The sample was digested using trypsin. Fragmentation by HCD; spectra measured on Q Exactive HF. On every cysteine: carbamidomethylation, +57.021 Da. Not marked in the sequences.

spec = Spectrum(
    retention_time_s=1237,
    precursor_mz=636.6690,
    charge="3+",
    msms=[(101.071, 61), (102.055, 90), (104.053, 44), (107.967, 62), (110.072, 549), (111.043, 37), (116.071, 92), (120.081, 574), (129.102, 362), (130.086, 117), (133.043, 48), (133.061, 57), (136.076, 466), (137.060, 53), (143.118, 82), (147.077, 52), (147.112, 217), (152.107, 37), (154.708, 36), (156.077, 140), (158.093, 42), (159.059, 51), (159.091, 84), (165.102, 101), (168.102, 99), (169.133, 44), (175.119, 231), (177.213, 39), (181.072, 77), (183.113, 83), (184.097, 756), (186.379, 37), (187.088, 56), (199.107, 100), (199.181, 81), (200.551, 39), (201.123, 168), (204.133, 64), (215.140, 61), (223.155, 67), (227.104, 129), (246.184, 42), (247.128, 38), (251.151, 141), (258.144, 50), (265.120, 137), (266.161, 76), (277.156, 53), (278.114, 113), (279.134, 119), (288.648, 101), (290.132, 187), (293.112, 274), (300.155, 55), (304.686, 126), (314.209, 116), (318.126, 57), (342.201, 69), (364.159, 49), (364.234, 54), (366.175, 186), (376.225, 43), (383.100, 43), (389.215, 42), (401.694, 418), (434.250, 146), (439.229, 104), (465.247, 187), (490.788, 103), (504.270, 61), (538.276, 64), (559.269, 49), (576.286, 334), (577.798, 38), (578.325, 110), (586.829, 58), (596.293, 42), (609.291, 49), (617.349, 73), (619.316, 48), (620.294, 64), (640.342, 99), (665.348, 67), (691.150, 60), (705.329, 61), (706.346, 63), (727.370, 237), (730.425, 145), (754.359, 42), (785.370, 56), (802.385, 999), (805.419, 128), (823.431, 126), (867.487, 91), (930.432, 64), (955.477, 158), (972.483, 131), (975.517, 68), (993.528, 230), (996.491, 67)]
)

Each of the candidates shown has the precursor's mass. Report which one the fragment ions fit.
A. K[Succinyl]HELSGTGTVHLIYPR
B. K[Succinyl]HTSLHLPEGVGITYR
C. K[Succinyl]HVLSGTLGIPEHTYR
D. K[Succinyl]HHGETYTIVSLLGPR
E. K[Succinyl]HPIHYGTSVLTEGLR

K[Succinyl]HVLSGTLGIPEHTYR (C).

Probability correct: 99%
Interpreted peaks: {"175.119": "y1", "439.229": "y3", "576.286": "y4", "288.648": "y4++", "705.329": "y5", "802.385": "y6", "401.694": "y6++", "972.483": "y8", "366.175": "b2", "465.247": "b3", "578.325": "b4", "823.431": "b7", "993.528": "b9", "158.093": "y1-NH3", "559.269": "y4-NH3", "785.370": "y6-NH3", "955.477": "y8-NH3", "805.419": "b7-H2O", "975.517": "b9-H2O", "201.123": "a1", "258.144": "internal LSG", "364.159": "internal PEH", "102.055": "immonium E", "110.072": "immonium H", "136.076": "immonium Y"}